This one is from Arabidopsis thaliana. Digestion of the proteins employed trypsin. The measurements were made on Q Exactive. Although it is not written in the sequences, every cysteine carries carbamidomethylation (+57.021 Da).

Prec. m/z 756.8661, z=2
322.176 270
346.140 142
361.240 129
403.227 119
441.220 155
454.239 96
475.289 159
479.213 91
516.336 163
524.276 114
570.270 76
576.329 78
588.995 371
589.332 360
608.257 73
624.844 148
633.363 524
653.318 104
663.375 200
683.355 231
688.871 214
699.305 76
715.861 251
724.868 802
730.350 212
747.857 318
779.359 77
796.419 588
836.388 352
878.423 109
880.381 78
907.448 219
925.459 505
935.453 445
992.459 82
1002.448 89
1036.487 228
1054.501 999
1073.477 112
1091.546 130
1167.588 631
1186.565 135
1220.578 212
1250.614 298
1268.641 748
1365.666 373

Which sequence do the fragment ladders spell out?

A precursor at m/z 756.8661 with charge 2+ means a neutral mass of 1511.718 Da.

y-ion series, C-terminus onward, starting at 19.018 (water plus a proton):
y ion 361.240: +342.222 = residues not identified by this step
y ion 475.289: +114.049 = N
y ion 576.329: +101.040 = T
y ion 633.363: +57.034 = G
y ion 796.419: +163.056 = Y
y ion 925.459: +129.040 = E
y ion 1054.501: +129.042 = E
y ion 1167.588: +113.087 = L/I
y ion 1268.641: +101.053 = T
Step from the final y ion to the whole peptide (MH+): 244.08 = tentatively D + E, or M(+15.99) + P, order unknown

The b-ion series, read from the N-terminus, with a start of 1.007 (one proton):
b ion 346.140: +345.133 = residues not identified by this step
b ion 880.381: +534.241 = residues not identified by this step

Putting the steps together: [gap 244.08]TLEEYGTN[gap 342.222]. This is not a full sequence. Mass does not tell L from I, so L stands for either.

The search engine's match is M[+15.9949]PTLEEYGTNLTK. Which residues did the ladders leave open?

M[+15.9949]P weighs 244.088, for the gap of 244.08.
LTK weighs 342.227, for the gap of 342.222.
Total: 1511.718 Da calculated, 1511.718 Da from the precursor.

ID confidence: very high
Ions assigned: 361.24 [y3], 475.29 [y4], 576.33 [y5], 633.36 [y6], 796.42 [y7], 925.46 [y8], 1054.50 [y9], 1167.59 [y10], 1268.64 [y11], 1365.67 [y12], 683.36 [y12^2], 346.14 [b3], 880.38 [b7], 907.45 [y8-H2O], 1036.49 [y9-H2O], 1250.61 [y11-H2O], 441.22 [b4-H2O], 570.27 [b5-H2O], 653.32 [b6-CH4SO], 699.31 [b6-H2O], 724.87 [parent-CH4SO^2], 747.86 [parent-H2O^2]